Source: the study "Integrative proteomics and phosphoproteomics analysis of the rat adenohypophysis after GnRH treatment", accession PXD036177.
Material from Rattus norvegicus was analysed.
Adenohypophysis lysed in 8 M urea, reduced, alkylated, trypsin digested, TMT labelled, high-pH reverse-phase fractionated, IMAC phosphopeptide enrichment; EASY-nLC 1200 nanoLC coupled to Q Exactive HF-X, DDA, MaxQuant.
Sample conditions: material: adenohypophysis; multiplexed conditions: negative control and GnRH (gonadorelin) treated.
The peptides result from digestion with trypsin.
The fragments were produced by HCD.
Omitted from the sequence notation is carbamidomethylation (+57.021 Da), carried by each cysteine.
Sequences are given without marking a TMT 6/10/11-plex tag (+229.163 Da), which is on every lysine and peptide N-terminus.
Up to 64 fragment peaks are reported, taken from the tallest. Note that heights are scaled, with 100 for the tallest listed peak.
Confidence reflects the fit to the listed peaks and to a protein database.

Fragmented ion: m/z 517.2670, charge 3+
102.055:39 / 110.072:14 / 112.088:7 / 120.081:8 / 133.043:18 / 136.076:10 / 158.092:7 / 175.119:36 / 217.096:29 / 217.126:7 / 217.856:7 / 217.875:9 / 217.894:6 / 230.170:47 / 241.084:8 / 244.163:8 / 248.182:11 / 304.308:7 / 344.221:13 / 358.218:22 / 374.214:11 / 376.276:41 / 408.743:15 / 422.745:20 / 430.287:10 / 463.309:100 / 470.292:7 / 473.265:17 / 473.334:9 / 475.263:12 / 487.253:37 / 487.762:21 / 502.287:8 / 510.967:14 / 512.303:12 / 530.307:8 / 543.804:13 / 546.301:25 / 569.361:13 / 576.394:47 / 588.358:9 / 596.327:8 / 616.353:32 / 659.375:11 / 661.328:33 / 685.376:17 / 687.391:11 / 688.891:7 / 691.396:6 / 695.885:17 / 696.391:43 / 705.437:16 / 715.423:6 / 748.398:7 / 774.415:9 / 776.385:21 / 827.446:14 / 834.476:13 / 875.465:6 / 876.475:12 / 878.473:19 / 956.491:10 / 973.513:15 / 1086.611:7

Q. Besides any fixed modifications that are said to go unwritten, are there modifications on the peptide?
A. No, none.

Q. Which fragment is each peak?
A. 175.119 (y1); 374.214 (y3); 475.263 (y4); 546.301 (y5); 661.328 (y6); 774.415 (y7); 430.287 (b2); 616.353 (b4); 776.385 (b5); 158.092 (y1-NH3); 588.358 (a4); 102.055 (Imm-E); 112.088 (Imm-R-NH3); 133.043 (Imm-C(cam)); 230.170 (cleaved tag)

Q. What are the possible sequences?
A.
* TVGECLDATAQR (prob. 99%)
Probable co-eluting peptide: RTVEEELSK, 3+, precursor 516.97. Ions: 376.276 (y1); 463.309 (y2); 576.394 (y3); 705.437 (y4); 834.476 (y5); 973.513 (b6)